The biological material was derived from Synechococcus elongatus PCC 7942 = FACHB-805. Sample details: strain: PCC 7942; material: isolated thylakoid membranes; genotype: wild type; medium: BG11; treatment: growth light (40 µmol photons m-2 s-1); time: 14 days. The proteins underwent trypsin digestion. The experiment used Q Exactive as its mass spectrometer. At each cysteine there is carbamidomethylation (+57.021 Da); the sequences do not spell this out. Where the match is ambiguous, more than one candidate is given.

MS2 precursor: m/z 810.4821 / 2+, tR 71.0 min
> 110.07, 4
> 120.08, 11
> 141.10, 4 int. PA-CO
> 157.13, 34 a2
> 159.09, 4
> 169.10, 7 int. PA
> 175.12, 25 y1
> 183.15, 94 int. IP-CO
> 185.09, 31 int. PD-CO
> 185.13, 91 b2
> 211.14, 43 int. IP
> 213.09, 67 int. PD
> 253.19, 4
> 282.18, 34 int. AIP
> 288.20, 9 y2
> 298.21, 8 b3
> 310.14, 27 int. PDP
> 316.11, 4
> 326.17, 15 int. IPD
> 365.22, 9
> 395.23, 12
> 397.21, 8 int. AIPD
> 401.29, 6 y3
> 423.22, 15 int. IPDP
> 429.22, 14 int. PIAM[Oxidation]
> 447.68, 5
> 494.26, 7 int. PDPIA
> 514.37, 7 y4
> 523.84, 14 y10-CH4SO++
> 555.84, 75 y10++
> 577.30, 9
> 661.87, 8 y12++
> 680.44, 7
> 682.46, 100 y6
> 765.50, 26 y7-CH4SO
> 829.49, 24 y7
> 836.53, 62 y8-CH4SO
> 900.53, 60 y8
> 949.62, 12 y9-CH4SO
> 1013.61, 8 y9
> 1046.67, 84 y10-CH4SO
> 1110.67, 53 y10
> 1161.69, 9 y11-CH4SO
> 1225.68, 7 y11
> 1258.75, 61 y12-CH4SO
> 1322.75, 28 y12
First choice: LAIPDPIAM[Oxidation]PALLLR (near certain)
Chemical formula: C75H130N18O19S
Mass error: +1.0 ppm
Source protein: Nitrate import ATP-binding protein NrtC (nrtC, P38045)
Species: Synechococcus elongatus
Measured neutral mass: 1618.950 Da
Order not shown by the fragments: L1-A2, P10-A11